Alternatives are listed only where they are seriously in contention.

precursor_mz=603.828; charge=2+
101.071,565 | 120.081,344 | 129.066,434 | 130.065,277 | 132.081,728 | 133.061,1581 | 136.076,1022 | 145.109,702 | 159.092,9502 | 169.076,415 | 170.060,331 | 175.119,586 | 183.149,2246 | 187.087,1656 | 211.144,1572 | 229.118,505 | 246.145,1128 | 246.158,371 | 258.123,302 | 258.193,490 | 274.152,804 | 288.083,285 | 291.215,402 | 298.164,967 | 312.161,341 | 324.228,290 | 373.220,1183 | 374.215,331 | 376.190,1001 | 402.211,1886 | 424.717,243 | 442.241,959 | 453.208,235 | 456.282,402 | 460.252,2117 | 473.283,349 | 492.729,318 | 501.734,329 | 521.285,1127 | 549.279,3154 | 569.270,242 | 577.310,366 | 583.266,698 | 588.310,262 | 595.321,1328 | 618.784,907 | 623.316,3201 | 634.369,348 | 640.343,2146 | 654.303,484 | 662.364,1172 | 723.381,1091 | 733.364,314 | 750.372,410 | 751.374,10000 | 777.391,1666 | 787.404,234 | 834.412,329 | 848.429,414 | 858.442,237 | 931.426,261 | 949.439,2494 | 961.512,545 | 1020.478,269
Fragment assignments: 133.061: y1 +N; 246.145: y2 +I; 456.282: y4 +PL; 258.193: b1 +(+144.10)-I; 373.220: b2 +D; 460.252: b3 +S; 623.316: b4 +Y; 751.374: b5 +Q; 848.429: b6 +P; 961.512: b7 +L; 229.118: y2-NH3; 442.241: b3-H2O; 733.364: b5-H2O; 723.381: a5; 595.321: prec-NH3^2+; 324.228: internal PLI; 101.071: immonium Q; 136.076: immonium Y; 145.109: tag ion
Candidate sequences:
- (+144.10)-IDSYQPLIN [very high]
Modified residues: an iTRAQ 4-plex tag on the N-terminus
Calculated mass: 1205.6414 Da
Protein match: Sperm-associated antigen 6 (Spag6, Q3V0U9)
Taxon: Mus musculus
Order not fixed by the main ion series: none

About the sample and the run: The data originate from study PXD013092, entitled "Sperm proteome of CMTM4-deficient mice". Organism(s): Mus musculus. Sample conditions: material: sperm; itraq mix: Cmtm4 knockout and wild type. Peptides were produced with trypsin as the protease. MS/MS acquired on Q Exactive.